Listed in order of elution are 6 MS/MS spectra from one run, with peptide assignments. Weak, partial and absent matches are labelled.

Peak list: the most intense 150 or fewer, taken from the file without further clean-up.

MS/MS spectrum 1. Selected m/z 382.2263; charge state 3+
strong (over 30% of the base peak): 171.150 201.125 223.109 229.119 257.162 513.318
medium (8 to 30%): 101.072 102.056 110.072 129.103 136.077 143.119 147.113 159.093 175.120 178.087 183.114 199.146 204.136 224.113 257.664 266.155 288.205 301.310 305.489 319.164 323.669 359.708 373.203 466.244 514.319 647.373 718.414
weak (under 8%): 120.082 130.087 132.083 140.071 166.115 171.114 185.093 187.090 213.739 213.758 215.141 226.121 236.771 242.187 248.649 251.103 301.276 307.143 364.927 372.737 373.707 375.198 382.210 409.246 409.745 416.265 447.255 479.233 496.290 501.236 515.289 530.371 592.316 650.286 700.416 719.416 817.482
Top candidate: VEVVASLKN[Deamidated]GK - 0.99
Modified residues: deamidation on N9 | Calculated mass: 1143.6499 Da | Explained intensity: 27%
Marked peaks:
  147.113 y1
  204.136 y2
  319.164 y3
  447.255 y4
  647.373 y6
  718.414 y7
  359.708 y7^2
  817.482 y8
  409.246 y8^2
  229.119 b2
  129.103 y1-18
  130.087 y1-17
  201.125 a2
  102.056 E immonium
  409.745 y8^2+i
  719.416 y7+i

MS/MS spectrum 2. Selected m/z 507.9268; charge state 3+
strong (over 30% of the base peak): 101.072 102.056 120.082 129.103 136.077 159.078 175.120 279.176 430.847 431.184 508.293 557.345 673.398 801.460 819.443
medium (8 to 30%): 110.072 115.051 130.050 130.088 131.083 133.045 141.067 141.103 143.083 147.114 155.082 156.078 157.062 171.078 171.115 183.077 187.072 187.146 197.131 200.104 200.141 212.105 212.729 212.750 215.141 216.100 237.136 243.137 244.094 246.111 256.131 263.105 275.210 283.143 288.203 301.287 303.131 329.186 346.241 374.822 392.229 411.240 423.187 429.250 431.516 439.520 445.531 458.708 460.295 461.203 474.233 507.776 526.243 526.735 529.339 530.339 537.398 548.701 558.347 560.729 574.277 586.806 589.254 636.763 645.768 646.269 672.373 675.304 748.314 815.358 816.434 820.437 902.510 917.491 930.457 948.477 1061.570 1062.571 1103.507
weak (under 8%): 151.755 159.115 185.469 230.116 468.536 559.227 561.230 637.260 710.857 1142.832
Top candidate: TGSSQLEFDPNAKK - 0.99
Modified residues: none | Calculated mass: 1520.7471 Da | Explained intensity: 37%
Marked peaks:
  147.114 y1
  275.210 y2
  460.295 y4
  557.345 y5
  279.176 y5^2
  672.373 y6
  819.443 y7
  948.477 y8
  1061.570 y9
  710.857 y13^2
  159.078 b2
  246.111 b3
  461.203 b5
  129.103 y1-18
  130.088 y1-17
  586.806 y10-17^2
  141.067 b2-18
  131.083 a2
  283.143 internal PNA
  303.131 internal SSQ
  329.186 internal SQL
  411.240 internal PNAK
  101.072 Q immonium
  102.056 E immonium
  120.082 F immonium
  558.347 y5+i
  1062.571 y9+i

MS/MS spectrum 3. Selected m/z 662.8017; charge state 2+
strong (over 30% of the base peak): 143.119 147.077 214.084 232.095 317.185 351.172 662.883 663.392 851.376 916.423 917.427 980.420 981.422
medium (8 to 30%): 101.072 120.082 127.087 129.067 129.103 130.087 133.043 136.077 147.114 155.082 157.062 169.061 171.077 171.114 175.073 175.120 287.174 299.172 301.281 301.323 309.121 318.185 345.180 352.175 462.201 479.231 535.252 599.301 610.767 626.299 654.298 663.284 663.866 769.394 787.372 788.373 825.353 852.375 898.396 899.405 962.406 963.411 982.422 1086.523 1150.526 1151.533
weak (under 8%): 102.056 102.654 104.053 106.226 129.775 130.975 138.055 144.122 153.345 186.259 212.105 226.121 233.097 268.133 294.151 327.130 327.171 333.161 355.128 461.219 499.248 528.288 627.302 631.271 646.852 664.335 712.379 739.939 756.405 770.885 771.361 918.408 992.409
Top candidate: SSGIEN[Ammonia-loss]GAFQGM[Oxidation]K - 0.70
Marked peaks:
  147.114 y1
  294.151 y2
  351.172 y3
  479.231 y4
  626.299 y5
  851.376 y8
  980.420 y9
  1150.526 y11
  175.073 b2
  232.095 b3
  345.180 b4
  129.103 y1-18
  130.087 y1-17
  287.174 y3-64
  333.161 y3-18
  461.219 y4-18
  462.201 y4-17
  916.423 y9-64
  962.406 y9-18
  1086.523 y11-64
  610.767 y12-17^2
  157.062 b2-18
  214.084 b3-18
  327.171 b4-18
  147.077 a2
  317.185 a4
  129.067 internal GA
  143.119 internal GI-28
  171.114 internal GI
  355.128 internal EN[Ammonia-loss]GA
  101.072 Q immonium
  102.056 E immonium
  104.053 M immonium
  120.082 F immonium
  144.122 internal GI-28+i
  233.097 b3+i
  318.185 a4+i
  352.175 y3+i
  627.302 y5+i
  852.375 y8+i
  917.427 y9-64+i
  963.411 y9-18+i
  981.422 y9+i
  982.422 y9+2i
  1151.533 y11+i

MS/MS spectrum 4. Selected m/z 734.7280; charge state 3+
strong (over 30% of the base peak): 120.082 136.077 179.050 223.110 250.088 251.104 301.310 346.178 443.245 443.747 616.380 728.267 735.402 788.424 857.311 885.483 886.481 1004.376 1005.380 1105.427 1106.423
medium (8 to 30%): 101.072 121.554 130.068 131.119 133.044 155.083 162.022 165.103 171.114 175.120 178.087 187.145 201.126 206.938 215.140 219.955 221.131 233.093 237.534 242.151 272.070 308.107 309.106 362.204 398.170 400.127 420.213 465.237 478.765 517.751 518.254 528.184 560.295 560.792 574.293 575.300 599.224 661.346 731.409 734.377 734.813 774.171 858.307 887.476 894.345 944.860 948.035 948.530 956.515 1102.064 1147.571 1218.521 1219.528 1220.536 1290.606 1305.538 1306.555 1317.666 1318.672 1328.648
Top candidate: FC[Carbamidomethyl]GTFRPAPLVAPGN[Deamidated]QVTLR - 0.90
Modified residues: carbamidomethylation on C2 and deamidation on N15 | Calculated mass: 2201.1415 Da | Explained intensity: 30%
Marked peaks:
  175.120 y1
  616.380 y5
  731.409 y6
  788.424 y7
  885.483 y8
  443.245 y8^2
  956.515 y9
  478.765 y9^2
  948.035 y18^2
  308.107 b2
  517.751 b9^2
  1147.571 b10
  574.293 b10^2
  1317.666 b12
  398.170 internal PGN[Deamidated]Q
  101.072 Q immonium
  120.082 F immonium
  133.044 C(cam) immonium
  443.747 y8^2+i
  518.254 b9^2+i
  886.481 y8+i
  948.530 y18^2+i
  1318.672 b12+i

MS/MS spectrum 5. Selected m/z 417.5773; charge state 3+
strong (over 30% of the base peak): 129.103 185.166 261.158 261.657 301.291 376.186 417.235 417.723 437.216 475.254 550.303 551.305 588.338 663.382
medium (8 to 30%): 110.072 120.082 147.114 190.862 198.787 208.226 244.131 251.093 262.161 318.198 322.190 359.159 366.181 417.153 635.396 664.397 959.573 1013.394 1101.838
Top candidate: N[Deamidated]LHALILVN[Deamidated]NK - 0.95
Modified residues: deamidation on N1 and deamidation on N9 | Calculated mass: 1249.7030 Da | Explained intensity: 67%
Marked peaks:
  147.114 y1
  261.158 y2
  376.186 y3
  475.254 y4
  588.338 y5
  366.181 b3
  437.216 b4
  550.303 b5
  663.382 b6
  129.103 y1-18
  244.131 y2-17
  359.159 y3-17
  635.396 a6
  322.190 internal LHA
  110.072 H immonium
  262.161 y2+i
  551.305 b5+i

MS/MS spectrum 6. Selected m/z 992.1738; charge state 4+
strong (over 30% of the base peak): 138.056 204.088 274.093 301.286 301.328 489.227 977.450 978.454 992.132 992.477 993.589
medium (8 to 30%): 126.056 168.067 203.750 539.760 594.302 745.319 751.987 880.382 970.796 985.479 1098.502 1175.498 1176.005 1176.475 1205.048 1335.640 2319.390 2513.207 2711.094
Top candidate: IEC[Carbamidomethyl]QDVLDC[Carbamidomethyl]ADPVTPPGEC[Carbamidomethyl]C[Carbamidomethyl]PVC[Carbamidomethyl]SQTPGGGN[Deamidated]TNFGR - 0.55
Marked peaks:
  594.302 y5
  880.382 y9
  977.450 y10
  489.227 y10^2
  539.760 y11^2
  1175.498 y22^2
  745.319 b6
  978.454 y10+i
  1176.005 y22^2+i

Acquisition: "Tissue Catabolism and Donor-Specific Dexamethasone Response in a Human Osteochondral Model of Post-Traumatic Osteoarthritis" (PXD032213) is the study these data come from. The sample was obtained from Homo sapiens. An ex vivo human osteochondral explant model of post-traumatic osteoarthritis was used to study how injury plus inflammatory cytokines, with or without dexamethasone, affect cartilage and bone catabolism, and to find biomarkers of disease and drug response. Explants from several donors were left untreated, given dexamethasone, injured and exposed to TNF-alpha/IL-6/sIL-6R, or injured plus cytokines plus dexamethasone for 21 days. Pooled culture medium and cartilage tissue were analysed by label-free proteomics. Experimental condition: material: explant culture medium; clinical group: normal (Collins grade 0-1); treatment: mechanical injury + TNF-alpha/IL-6/sIL-6R; dose: 60% strain impact; 25 ng/mL TNF-alpha + 50 ng/mL IL-6 + 250 ng/mL sIL-6R; time: pooled medium days 3-21; medium: low-glucose phenol red-free DMEM. Protease: trypsin. Instrument: Q Exactive HF-X, HCD.